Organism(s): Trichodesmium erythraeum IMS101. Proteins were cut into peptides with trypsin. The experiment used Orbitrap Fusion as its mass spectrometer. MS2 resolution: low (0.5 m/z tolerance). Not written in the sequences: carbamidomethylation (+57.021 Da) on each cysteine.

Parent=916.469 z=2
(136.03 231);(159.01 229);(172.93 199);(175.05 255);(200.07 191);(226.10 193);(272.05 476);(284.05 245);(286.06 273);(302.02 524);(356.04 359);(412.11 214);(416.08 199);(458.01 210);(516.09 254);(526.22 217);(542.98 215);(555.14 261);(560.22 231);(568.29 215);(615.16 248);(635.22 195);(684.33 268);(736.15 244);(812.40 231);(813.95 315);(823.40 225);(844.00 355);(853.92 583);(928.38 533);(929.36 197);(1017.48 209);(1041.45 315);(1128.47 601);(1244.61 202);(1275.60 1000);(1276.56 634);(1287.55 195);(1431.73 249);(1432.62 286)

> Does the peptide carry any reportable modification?
No reportable modification.

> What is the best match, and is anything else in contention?
1. DGEVGVFSINQGIMLPR | 99%

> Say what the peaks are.
172.93	b2
175.05	y1
272.05	y2
284.05	b3-H2O
302.02	b3
458.01	b5
516.09	y4
928.38	y8
929.36	y8 13C
1041.45	y9
1128.47	y10
1275.60	y11
1276.56	y11 13C
1431.73	y13

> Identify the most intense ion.
The ion y11 accounts for m/z 1275.60: the last 11 residues (FSINQGIMLPR), charge 1+.

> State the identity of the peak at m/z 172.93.
The ion b2 accounts for m/z 172.93: the first 2 residues (DG), charge 1+.